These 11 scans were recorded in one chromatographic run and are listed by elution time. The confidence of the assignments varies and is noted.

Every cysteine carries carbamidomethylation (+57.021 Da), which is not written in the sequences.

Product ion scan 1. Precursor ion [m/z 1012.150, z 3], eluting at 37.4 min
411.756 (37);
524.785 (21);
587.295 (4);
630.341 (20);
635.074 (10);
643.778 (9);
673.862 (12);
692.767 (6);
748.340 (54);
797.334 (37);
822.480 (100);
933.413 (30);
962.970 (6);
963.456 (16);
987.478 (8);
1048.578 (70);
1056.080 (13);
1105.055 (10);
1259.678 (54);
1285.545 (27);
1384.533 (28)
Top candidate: ASLGTGTAS(ph)PRTSLEVS(ph)PNPEPPEKPVR 0.25; alternatively ASLGTGTAS(ph)PRTS(ph)LEVSPNPEPPEKPVR 0.10; alternatively ASLGTGTAS(ph)PRT(ph)SLEVSPNPEPPEKPVR 0.05; alternatively AS(ph)LGTGTASPRTSLEVS(ph)PNPEPPEKPVR 0.05
Assigned peaks (top candidate):
822.480 → y7
1048.578 → y9
1259.678 → y11
630.341 → y11^2+
1105.055 → y19^2+

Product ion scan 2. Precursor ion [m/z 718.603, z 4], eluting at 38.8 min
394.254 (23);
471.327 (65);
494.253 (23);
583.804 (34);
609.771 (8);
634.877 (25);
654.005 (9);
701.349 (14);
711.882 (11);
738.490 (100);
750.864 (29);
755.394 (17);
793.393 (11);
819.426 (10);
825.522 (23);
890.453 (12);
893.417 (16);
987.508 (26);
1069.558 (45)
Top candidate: KPPAPPS(ph)PVQSQS(ph)PSTNWSPAVPVKK 0.30; alternatively KPPAPPS(ph)PVQSQSPS(ph)TNWSPAVPVKK 0.05
Assigned peaks (top candidate):
471.327 → y4
738.490 → y7
825.522 → y8

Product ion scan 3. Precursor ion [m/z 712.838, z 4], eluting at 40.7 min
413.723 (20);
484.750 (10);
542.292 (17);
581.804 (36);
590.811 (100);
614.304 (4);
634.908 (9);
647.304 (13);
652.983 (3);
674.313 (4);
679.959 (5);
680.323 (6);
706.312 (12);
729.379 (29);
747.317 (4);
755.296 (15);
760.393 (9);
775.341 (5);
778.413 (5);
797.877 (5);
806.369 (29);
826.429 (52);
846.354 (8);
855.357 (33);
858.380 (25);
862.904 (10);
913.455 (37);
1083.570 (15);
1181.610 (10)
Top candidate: LS(ph)PHAFKTESGEETDLISPPQEEVK 0.60; alternatively LSPHAFKTES(ph)GEETDLISPPQEEVK 0.15; alternatively LSPHAFKT(ph)ESGEETDLISPPQEEVK 0.10
Assigned peaks (top candidate):
729.379 → y6
826.429 → y7
413.723 → y7^2+
913.455 → y8
747.317 → b13^2+
855.357 → b15^2+
806.369 → b15-H3PO4^2+
846.354 → b15-H2O^2+
862.904 → b16-H3PO4^2+
680.323 → int PPQEEV

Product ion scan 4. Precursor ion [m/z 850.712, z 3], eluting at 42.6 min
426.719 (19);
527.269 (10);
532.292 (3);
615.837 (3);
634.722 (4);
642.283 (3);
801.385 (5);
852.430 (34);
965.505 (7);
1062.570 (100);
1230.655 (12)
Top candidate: STLQDSDEYS(ph)NPAPLPLDQHSR 0.25; alternatively S(ph)TLQDSDEYSNPAPLPLDQHSR 0.20; alternatively STLQDS(ph)DEYSNPAPLPLDQHSR 0.20; alternatively ST(ph)LQDSDEYSNPAPLPLDQHSR 0.10
Assigned peaks (top candidate):
527.269 → y4
852.430 → y7
426.719 → y7^2+
965.505 → y8
1062.570 → y9
1230.655 → y11
615.837 → y11^2+

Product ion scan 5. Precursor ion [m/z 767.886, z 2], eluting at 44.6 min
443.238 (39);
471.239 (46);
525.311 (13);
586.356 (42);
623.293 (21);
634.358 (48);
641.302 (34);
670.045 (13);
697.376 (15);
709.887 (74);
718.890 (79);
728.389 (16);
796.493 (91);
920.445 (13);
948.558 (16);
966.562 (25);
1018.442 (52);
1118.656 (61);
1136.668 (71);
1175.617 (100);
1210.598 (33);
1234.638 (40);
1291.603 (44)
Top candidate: HYGITS(ph)PISLAAPK 0.75; alternatively HYGIT(ph)SPISLAAPK 0.15
Assigned peaks (top candidate):
586.356 → y6
796.493 → y8
1234.638 → y12
471.239 → b4
1291.603 → b12
966.562 → y10-H3PO4
1136.668 → y12-H3PO4
641.302 → b6-H3PO4
1018.442 → b9-H2O
443.238 → a4
718.890 → p-H3PO4^2+

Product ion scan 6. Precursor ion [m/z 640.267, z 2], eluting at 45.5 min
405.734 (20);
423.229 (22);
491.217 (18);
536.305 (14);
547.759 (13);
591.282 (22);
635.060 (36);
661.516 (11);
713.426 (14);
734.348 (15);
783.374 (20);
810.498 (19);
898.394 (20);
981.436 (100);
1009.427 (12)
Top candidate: SLT(ph)DSCLFEK 0.95
Chemical formula: C51H83N12O22PS
Assigned peaks:
423.229 → y3
536.305 → y4
783.374 → y6
898.394 → y7
981.436 → y8-H3PO4
491.217 → y8-H3PO4^2+
547.759 → y9-H3PO4^2+
591.282 → p-H3PO4^2+

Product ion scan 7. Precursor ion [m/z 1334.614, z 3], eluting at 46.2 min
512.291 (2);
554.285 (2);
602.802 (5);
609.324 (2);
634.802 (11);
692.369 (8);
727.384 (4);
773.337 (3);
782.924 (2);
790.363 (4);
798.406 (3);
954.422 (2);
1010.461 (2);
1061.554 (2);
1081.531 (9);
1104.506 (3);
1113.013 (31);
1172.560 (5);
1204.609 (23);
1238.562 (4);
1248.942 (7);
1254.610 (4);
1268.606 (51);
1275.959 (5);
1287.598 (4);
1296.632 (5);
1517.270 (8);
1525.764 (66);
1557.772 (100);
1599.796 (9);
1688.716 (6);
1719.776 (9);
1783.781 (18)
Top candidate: NS(ph)PVTKT(ph)PPRDLPTIPGVTSPSSDEPPM(ox)EASQSHLR 0.40; alternatively NS(ph)PVT(ph)KTPPRDLPTIPGVTSPSSDEPPM(ox)EASQSHLR 0.10
Assigned peaks (top candidate):
512.291 → y4
727.384 → y6
798.406 → y7
1268.606 → y11
634.802 → y11^2+
1783.781 → y16
1113.013 → y21^2+
1557.772 → y29^2+
1204.609 → y11-CH4SO
602.802 → y11-CH4SO^2+
1719.776 → y16-CH4SO
1104.506 → y21-NH3^2+
1525.764 → y29-CH4SO^2+
609.324 → b6-H3PO4
790.363 → b7-H3PO4
773.337 → b13-H2O^2+

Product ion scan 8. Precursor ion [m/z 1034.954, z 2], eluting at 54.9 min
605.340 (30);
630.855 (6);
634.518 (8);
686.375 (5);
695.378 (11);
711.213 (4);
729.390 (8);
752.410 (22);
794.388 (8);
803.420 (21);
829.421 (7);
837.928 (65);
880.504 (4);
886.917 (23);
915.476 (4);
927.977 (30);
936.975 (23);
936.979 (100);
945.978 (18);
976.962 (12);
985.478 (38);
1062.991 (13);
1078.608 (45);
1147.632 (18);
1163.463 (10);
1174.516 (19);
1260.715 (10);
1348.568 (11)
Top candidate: TPS(ph)SEEIS(ph)PTKFPGLYR 0.70; alternatively TPSS(ph)EEIS(ph)PTKFPGLYR 0.15; alternatively T(ph)PSSEEIS(ph)PTKFPGLYR 0.10
Assigned peaks (top candidate):
605.340 → y5
752.410 → y6
880.504 → y7
1078.608 → y9
711.213 → b6
1147.632 → y10-H3PO4
1260.715 → y11-H3PO4
630.855 → y11-H3PO4^2+
695.378 → y12-H3PO4^2+
803.420 → y14-H3PO4^2+
886.917 → y15-H3PO4^2+

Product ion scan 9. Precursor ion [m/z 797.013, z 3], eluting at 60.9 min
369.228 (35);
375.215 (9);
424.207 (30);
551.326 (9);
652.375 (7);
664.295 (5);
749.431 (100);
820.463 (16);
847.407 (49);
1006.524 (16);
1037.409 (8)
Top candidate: TDVSNFDEEFTGEAPTLS(ph)PPR 0.80; alternatively TDVSNFDEEFTGEAPT(ph)LSPPR 0.10
Assigned peaks (top candidate):
369.228 → y3
847.407 → y7
424.207 → y7^2+
664.295 → b6
1037.409 → b9
551.326 → y5-H3PO4
652.375 → y6-H3PO4
749.431 → y7-H3PO4
375.215 → y7-H3PO4^2+
820.463 → y8-H3PO4
1006.524 → y10-H3PO4

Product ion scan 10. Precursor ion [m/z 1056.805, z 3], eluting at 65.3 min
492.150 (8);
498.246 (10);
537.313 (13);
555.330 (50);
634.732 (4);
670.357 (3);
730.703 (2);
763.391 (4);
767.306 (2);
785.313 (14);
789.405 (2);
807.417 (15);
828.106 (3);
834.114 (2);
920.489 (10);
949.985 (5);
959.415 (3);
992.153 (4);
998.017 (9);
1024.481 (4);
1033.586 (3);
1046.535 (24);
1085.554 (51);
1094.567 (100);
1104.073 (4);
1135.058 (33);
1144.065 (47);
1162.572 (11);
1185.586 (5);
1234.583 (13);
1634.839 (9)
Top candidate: SCDEPLT(ph)PPPHS(ph)PTSMLQLIHDPVSPR 0.30; alternatively SCDEPLT(ph)PPPHSPTS(ph)MLQLIHDPVSPR 0.10; alternatively S(ph)CDEPLTPPPHS(ph)PTSMLQLIHDPVSPR 0.05; alternatively SCDEPLT(ph)PPPHSPT(ph)SMLQLIHDPVSPR 0.05
Assigned peaks (top candidate):
555.330 → y5
670.357 → y6
807.417 → y7
1033.586 → y9
537.313 → y5-H2O
789.405 → y7-H2O
1135.058 → y20-NH3^2+
785.313 → b7-H3PO4

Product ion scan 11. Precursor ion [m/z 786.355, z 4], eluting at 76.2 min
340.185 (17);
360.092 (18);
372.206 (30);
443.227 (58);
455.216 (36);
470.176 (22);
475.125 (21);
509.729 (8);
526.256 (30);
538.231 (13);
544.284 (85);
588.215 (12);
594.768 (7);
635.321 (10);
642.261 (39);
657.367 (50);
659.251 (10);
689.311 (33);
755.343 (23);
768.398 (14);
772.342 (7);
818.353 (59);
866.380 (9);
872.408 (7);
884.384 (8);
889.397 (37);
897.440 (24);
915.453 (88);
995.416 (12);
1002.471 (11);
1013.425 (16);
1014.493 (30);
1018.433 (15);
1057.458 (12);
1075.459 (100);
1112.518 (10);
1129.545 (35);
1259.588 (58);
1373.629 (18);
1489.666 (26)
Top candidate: AIPELDAYEAEGLALDDEDVEELTAS(ph)QR 0.90
Chemical formula: C130H205N32O56P
Assigned peaks:
470.176 → y3
642.261 → y5
755.343 → y6
884.384 → y7
1013.425 → y8
1112.518 → y9
1002.471 → b9
1259.588 → b12
372.206 → y3-H3PO4
544.284 → y5-H3PO4
657.367 → y6-H3PO4
866.380 → y7-H2O
915.453 → y8-H3PO4
995.416 → y8-H2O
1129.545 → y10-H3PO4
1373.629 → y12-H3PO4
340.185 → int IPE
455.216 → int PELD
689.311 → int PELDAY

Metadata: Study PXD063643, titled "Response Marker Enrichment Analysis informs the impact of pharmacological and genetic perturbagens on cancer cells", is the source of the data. Material from Homo sapiens was analysed. The sample: strain: MV4-11; material: acute myeloid leukaemia cell line cells; health: acute myeloid leukaemia; treatment: cytarabine; dose: 2 µM; time: 24 h; extract: phosphopeptide enrichment (TiO2). Enzymatic digestion was performed using trypsin. Data acquired on Q Exactive.